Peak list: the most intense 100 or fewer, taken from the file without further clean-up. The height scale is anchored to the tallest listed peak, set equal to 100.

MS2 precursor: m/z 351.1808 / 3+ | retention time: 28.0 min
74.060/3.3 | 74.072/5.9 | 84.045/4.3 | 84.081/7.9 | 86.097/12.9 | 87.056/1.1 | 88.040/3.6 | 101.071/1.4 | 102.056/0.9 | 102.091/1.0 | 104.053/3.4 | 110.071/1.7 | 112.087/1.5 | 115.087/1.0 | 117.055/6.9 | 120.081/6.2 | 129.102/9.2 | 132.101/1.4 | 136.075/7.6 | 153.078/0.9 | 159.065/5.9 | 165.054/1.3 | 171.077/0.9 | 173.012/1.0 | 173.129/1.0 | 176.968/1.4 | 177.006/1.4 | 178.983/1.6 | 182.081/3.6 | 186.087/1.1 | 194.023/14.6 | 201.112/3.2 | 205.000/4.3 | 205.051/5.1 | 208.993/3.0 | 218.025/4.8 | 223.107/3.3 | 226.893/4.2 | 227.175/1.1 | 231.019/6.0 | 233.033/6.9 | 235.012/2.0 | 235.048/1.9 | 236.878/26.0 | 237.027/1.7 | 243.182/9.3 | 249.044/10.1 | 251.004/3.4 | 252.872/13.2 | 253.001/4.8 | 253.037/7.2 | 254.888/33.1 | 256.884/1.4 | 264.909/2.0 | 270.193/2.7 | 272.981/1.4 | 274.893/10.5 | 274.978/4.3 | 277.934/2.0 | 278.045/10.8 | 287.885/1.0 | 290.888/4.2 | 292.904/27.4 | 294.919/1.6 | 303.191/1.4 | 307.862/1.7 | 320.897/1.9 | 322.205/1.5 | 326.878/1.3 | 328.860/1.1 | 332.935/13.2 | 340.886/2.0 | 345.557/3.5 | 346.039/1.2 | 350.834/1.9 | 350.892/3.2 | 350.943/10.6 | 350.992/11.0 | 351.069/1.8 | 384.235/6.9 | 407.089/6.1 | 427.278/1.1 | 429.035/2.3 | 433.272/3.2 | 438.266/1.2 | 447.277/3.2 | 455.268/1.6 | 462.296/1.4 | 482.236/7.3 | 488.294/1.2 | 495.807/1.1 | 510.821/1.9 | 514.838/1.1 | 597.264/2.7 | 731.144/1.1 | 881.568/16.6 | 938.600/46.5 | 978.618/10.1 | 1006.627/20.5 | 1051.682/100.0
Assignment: RLNADGRSY (0.90)
Source protein: DnaJ homolog subfamily B member 4 (DNAJB4, Q9UDY4)
Taxon: Homo sapiens
Order taken from the database: R1-L2, G6-S8
Annotated peaks: [(86.097, "immonium L/I"), (87.056, "immonium N"), (88.040, "immonium D"), (112.087, "immonium R-NH3"), (136.075, "immonium Y"), (182.081, "y1"), (270.193, "b2"), (384.235, "b3"), (427.278, "a4"), (455.268, "b4"), (482.236, "y4"), (597.264, "y5")]

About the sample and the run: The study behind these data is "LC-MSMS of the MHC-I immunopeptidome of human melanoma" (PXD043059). The sample was taken from Homo sapiens. Keep in mind that nobody digested this sample with a protease before measuring it. Source instrument: orbitrap.